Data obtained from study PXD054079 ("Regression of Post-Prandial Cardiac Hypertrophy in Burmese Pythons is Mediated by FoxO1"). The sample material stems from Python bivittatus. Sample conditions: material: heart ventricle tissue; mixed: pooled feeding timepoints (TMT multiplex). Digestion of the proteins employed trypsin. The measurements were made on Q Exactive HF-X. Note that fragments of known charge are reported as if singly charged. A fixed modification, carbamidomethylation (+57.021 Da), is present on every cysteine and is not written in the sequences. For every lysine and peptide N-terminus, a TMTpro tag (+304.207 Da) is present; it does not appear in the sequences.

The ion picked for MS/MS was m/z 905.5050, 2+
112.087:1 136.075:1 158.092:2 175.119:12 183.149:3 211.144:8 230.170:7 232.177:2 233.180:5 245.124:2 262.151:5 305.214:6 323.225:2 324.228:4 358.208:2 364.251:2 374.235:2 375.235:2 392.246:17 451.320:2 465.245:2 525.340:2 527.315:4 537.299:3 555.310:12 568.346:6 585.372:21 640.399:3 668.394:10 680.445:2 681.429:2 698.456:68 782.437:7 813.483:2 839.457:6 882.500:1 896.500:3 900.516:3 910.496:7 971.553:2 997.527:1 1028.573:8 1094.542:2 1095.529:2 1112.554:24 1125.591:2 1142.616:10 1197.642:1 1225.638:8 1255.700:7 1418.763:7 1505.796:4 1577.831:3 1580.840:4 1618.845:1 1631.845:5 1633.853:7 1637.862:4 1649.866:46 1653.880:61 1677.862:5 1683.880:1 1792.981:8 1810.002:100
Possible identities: {"SYLNGASDIPLISR": "99%"}
Chemical formula: C74[13C]7H133N19[15N]2O25
Theoretical neutral mass: 1808.9957 Da
Protein match: Medium-chain acyl-CoA ligase ACSF2, mitochondrial (LOC103057323, A0A9F2RDH4)
Protein's organism: Python bivittatus
Order not shown by the fragments: P10-L11
Assigned peaks:
mz,ion
112.087,imm. R-NH3
136.075,imm. Y
158.092,y(1)-NH3
175.119,y(1)
183.149,internal IP-CO
211.144,internal IP
245.124,y(2)-NH3
262.151,y(2)
305.214,intact tag
324.228,internal IPL
358.208,y(3)-NH3
364.251,a(1)
375.235,y(3)
392.246,b(1)
527.315,a(2)
537.299,b(2)-H2O
555.310,b(2)
568.346,y(5)-NH3
585.372,y(5)
640.399,a(3)
668.394,b(3)
680.445,y(6)-H2O
681.429,y(6)-NH3
698.456,y(6)
782.437,b(4)
813.483,y(7)
839.457,b(5)
882.500,y(8)-H2O
896.500,p-H2O^2
900.516,y(8)
910.496,b(6)
971.553,y(9)
997.527,b(7)
1028.573,y(10)
1094.542,b(8)-H2O
1095.529,b(8)-NH3
1112.554,b(8)
1125.591,y(11)-NH3
1142.616,y(11)
1197.642,a(9)
1225.638,b(9)
1255.700,y(12)
1418.763,y(13)
1810.002,p